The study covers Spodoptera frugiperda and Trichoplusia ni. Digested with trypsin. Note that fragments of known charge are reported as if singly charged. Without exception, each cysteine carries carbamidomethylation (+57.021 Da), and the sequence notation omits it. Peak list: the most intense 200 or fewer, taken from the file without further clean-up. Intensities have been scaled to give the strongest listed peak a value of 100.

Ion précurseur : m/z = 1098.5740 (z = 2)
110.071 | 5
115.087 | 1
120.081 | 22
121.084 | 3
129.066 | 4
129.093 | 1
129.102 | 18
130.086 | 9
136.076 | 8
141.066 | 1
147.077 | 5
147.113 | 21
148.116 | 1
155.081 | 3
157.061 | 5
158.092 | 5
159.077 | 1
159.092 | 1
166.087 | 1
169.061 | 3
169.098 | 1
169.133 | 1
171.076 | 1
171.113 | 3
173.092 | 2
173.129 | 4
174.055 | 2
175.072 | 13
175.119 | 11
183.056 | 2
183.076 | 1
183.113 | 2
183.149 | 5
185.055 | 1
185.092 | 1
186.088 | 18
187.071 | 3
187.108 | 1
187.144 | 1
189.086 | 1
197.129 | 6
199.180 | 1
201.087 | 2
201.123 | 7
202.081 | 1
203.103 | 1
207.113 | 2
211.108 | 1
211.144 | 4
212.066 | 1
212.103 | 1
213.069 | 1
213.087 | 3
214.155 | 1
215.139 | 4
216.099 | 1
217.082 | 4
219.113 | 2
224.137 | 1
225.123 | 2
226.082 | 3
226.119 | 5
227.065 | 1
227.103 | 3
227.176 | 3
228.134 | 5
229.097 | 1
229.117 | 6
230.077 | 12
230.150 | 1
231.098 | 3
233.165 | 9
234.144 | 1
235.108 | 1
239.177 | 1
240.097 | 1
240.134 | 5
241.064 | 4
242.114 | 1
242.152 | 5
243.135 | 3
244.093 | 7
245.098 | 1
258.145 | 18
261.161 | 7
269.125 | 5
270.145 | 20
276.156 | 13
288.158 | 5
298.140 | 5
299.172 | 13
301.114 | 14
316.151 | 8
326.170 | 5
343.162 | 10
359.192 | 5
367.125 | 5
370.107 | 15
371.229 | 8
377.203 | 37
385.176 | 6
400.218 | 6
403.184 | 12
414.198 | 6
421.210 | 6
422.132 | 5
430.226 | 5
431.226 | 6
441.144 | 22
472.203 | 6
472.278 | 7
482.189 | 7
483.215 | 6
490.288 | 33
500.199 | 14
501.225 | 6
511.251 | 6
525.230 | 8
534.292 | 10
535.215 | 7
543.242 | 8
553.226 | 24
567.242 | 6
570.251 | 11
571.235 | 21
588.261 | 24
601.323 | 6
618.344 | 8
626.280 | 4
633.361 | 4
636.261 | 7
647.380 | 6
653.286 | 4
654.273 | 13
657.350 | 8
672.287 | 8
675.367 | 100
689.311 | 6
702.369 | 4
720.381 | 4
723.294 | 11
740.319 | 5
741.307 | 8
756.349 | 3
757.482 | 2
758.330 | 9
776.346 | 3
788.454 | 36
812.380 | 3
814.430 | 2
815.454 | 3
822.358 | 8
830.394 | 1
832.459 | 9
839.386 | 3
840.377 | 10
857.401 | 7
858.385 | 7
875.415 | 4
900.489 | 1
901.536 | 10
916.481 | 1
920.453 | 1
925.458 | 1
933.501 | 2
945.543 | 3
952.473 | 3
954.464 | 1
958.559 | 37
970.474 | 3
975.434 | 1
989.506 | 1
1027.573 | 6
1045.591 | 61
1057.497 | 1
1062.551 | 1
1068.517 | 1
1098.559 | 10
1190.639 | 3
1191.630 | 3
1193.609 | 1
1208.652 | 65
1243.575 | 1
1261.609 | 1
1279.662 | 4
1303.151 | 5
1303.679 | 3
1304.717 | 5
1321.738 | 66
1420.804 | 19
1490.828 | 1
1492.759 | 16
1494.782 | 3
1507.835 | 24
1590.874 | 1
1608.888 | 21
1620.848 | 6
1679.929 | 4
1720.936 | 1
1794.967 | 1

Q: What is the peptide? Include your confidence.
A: SSLDNATSVLYSGLIGQLTEK (very high, 99%)

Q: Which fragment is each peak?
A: 129.102 is y1-H2O, 130.086 is y1-NH3, 136.076 is Imm-Y, 147.077 is a2, 147.113 is y1, 148.116 is y1 13C, 155.081 is internal AT-H2O, 157.061 is b2-H2O, 158.092 is internal NA-CO, 169.098 is internal SV-H2O, 171.076 is internal TS-H2O, 171.113 is internal GL, 173.092 is internal AT, 173.129 is internal SL-CO, 175.072 is b2, 183.113 is internal SL-H2O, 186.088 is internal NA, 187.108 is internal SV, 187.144 is internal LT-CO, 189.086 is internal TS, 197.129 is internal LT-H2O, 199.180 is internal LI-CO, 201.123 is internal SL, 202.081 is internal DN-CO, 203.103 is internal TE-CO, 213.087 is internal TE-H2O, 214.155 is internal QL-CO, 215.139 is internal LT, 227.176 is internal LI, 229.117 is internal LD, 230.077 is internal DN, 231.098 is internal TE, 242.152 is internal QL, 258.145 is y2-H2O, 270.145 is b3-H2O, 276.156 is y2, 288.158 is b3, 298.140 is internal SLD-H2O, 299.172 is internal IGQ, 301.114 is internal DNA, 316.151 is internal SLD, 343.162 is internal LDN, 359.192 is y3-H2O, 371.229 is internal SGLI, 377.203 is y3, 385.176 is b4-H2O, 400.218 is internal GQLT, 403.184 is b4, 414.198 is internal LDNA, 421.210 is internal LYSG, 472.278 is y4-H2O, 490.288 is y4, 500.199 is b5-NH3, 570.251 is b6-H2O, 571.235 is b6-NH3, 588.261 is b6, 601.323 is y5-NH3, 618.344 is y5, 672.287 is b7-NH3, 675.367 is y6, 689.311 is b7, 758.330 is b8-H2O, 776.346 is b8, 788.454 is y7, 857.401 is b9-H2O, 858.385 is b9-NH3, 875.415 is b9, 901.536 is y8, 958.559 is y9, 1027.573 is y10-H2O, 1045.591 is y10, 1190.639 is y11-H2O, 1208.652 is y11, 1304.717 is y12-NH3, 1321.738 is y12, 1420.804 is y13, 1507.835 is y14, 1590.874 is y15-H2O, 1608.888 is y15, 1679.929 is y16

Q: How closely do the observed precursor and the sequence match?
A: The calculated m/z equals 1098.5733; accordingly, the error equals +0.6 ppm.

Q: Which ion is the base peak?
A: m/z 675.367, ion y6, the last 6 residues (GQLTEK), charge 1+.